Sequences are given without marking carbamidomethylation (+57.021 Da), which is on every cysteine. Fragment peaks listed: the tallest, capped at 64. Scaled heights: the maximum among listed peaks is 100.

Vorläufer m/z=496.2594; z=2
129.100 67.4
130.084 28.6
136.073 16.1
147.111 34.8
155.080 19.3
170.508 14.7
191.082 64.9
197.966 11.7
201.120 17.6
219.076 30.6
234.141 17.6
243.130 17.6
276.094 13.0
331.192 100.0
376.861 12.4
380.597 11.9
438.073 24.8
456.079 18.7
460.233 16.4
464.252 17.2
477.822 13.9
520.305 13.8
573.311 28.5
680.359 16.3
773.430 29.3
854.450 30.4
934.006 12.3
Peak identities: 147.111 y(1) +K; 234.141 y(2) +S; 331.192 y(3) +P; 460.233 y(4) +E; 573.311 y(5) +L; 773.430 y(7) +SI; 219.076 b(2) +M(ox)A; 129.100 y(1)-18; 130.084 y(1)-17; 155.080 b(2)-64; 191.082 a(2); 464.252 precursor-64(2+); 201.120 int(SI); 243.130 int(LE)
ID: M(ox)ASILEPSK, 0.99
Molecular formula: C42H74N10O15S
Error: -1.3 ppm
Matched intensity: 70%
Backbone bonds with an ion: 6 of 8
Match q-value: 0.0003
Precursor neutral mass: 990.504 Da
Order not fixed by the main ion series: M1-A2, S3-I4

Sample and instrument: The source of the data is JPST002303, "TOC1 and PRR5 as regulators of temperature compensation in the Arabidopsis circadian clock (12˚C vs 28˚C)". The sample was prepared from Arabidopsis thaliana. The study asks how the Arabidopsis circadian clock keeps a period near 24 h across ambient temperatures, focusing on the clock proteins TOC1 and PRR5 and their temperature-dependent degradation by the E3 ligase LKP2. These proteomics runs compare plants at 12 °C and 28 °C. The sample was digested using trypsin. Tandem mass spectra were obtained on Orbitrap Exploris 480 by means of HCD fragmentation.